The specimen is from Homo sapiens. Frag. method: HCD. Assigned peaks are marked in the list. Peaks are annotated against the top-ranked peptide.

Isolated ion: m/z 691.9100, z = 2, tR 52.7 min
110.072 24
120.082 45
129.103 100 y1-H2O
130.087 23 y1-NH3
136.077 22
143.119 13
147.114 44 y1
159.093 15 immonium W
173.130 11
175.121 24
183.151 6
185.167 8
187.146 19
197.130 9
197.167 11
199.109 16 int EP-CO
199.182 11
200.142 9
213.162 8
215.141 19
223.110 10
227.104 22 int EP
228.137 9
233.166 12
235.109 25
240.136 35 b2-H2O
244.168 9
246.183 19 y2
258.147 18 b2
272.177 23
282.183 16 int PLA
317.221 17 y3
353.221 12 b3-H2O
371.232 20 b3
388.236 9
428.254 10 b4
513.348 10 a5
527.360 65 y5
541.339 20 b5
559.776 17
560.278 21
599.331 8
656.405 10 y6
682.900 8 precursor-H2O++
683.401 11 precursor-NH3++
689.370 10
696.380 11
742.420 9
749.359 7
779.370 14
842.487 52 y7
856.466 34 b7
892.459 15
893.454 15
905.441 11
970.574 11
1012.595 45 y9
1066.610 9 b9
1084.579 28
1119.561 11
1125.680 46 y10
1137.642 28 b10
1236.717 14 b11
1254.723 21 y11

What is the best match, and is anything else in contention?
KELGIWEPLAVK
Match confidence: firm

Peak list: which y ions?
y1, y2, y3, y5, y6, y7, y9, y10 and y11.